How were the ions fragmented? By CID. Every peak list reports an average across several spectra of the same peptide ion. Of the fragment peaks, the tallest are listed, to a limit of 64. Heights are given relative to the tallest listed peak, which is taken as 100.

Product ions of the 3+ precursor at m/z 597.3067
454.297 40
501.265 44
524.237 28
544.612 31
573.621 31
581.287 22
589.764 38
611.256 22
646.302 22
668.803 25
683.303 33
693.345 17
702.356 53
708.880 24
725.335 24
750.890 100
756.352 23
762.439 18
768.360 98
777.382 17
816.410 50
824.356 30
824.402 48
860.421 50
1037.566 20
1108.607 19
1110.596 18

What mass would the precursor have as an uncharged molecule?
1788.898 Da, obtained as 3 × (m/z − 1.00728).

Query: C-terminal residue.
It is lysine (K).

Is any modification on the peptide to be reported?
None.

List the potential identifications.
ASMPSHAAAIFHDLPPK
Certainty: very high
Could also be: none

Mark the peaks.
[(750.890, "y14^2+"), (702.356, "y13^2+"), (816.410, "y15^2+"), (454.297, "y4"), (544.612, "y15^3+"), (573.621, "y16^3+"), (824.356, "b9"), (668.803, "b13^2+"), (725.335, "b14^2+"), (611.256, "b6"), (1037.566, "y9"), (1108.607, "y10"), (693.345, "y13-H2O^2+")]